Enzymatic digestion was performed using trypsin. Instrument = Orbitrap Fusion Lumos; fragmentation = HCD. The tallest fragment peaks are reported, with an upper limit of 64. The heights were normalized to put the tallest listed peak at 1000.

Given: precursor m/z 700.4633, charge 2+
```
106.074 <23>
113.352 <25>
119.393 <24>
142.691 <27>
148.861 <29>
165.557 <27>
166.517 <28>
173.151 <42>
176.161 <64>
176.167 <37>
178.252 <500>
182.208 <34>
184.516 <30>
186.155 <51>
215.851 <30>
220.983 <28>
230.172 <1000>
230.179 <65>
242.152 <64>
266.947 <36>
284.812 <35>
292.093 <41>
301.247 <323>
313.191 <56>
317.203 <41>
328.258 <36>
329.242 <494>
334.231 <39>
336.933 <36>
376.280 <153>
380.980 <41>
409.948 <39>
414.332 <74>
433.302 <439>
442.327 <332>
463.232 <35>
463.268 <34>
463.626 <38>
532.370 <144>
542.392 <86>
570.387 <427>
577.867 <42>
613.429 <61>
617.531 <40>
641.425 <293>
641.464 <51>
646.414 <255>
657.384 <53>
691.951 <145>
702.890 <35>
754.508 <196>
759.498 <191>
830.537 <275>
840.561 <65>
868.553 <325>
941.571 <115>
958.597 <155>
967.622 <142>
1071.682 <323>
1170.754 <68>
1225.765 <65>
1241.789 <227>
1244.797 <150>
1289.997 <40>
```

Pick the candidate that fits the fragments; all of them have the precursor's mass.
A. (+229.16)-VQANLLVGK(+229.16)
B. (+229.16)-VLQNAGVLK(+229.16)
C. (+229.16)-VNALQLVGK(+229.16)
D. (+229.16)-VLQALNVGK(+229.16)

Option D.

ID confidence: 99%
Labelled peaks:
230.17: whole tag
242.15: internal LQ
301.25: a1+
313.19: internal LQA
329.24: b1+
376.28: y1+
414.33: a2+
433.30: y2+
442.33: b2+
532.37: y3+
542.39: a3+
570.39: b3+
613.43: a4+
641.43: b4+
646.41: y4+
691.95: parent-NH3++
754.51: b5+
759.50: y5+
830.54: y6+
840.56: a6+
868.55: b6+
941.57: y7-NH3+
958.60: y7+
967.62: b7+
1071.68: y8+